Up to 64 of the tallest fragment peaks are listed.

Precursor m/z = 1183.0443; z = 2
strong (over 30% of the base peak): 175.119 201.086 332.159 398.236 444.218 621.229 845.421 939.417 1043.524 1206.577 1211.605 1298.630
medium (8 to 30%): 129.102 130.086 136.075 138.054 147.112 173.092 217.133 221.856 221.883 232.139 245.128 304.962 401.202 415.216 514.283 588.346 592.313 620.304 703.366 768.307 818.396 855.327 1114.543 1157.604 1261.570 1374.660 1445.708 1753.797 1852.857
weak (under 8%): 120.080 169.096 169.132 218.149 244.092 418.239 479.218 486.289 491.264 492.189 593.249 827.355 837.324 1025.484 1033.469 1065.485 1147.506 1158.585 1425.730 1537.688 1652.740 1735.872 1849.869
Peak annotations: 147.112 y1, 218.149 y2, 491.264 y4, 620.304 y5, 845.421 y7, 1043.524 y9, 1114.543 y10, 1211.605 y11, 1298.630 y12, 1445.708 y13, 1033.469 y18^2, 201.086 b2, 129.102 y1-H2O, 130.086 y1-NH3, 173.092 a2, 332.159 int PFS, 492.189 int PFSC(+57.02), 621.229 int PFSC(+57.02)E, 120.080 Imm-F
Peptide: EAVPFSC(+57.02)EFSPAPTPQEC(+57.02)LAK
How sure: 99%
Molecular formula: C104H157N25O34S2
Calculated monoisotopic mass: 2364.0766 Da
Intensity explained: 44%
Neutral mass: 2364.074 Da
Residues the ladder does not order: E1-A2, P4-E8, P13-T14, P15-Q16, C18-L19

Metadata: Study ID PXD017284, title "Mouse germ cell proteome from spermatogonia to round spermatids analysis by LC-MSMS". Origin (species): Mus musculus. Recorded for this sample: material: male germ cells; time: round spermatids; fraction: fraction 1. Digest: trypsin. Note that the data were acquired on Q Exactive HF with HCD fragmentation.